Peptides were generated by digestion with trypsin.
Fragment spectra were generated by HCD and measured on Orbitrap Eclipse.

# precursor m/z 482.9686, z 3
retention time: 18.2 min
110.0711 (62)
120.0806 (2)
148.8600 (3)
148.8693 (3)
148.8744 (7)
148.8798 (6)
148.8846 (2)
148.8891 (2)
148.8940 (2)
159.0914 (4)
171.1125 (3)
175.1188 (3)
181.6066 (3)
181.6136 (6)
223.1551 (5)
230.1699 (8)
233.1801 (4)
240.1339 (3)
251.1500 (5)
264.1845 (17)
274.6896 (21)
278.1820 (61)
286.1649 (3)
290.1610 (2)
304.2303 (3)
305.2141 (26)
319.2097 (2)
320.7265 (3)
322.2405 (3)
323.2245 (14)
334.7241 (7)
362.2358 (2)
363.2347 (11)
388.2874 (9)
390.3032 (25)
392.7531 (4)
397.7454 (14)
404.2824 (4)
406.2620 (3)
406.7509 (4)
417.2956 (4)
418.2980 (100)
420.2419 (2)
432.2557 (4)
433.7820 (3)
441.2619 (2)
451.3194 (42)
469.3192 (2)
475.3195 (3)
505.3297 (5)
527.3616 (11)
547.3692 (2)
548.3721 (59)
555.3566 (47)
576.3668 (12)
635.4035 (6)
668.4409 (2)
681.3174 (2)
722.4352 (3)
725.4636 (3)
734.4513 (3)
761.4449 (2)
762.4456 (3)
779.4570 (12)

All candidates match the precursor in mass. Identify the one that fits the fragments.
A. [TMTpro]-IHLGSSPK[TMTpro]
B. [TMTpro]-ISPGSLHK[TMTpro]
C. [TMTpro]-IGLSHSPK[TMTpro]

Candidate A, [TMTpro]-IHLGSSPK[TMTpro].

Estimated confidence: firm
Fragment assignments: 110.07 (immonium H), 171.11 (int LG), 223.16 (int HL-CO), 251.15 (int HL), 274.69 (y2^2), 278.18 (b2^2), 305.21 (tag ion), 334.72 (b3^2), 363.23 (b4^2), 390.30 (a1), 397.75 (b5-H2O^2), 406.75 (b5^2), 418.30 (b1), 441.26 (b6-H2O^2), 451.32 (y1), 527.36 (a2), 548.37 (y2), 555.36 (b2), 635.40 (y3), 668.44 (b3), 722.44 (y4), 725.46 (b4), 761.44 (y5-H2O), 779.46 (y5)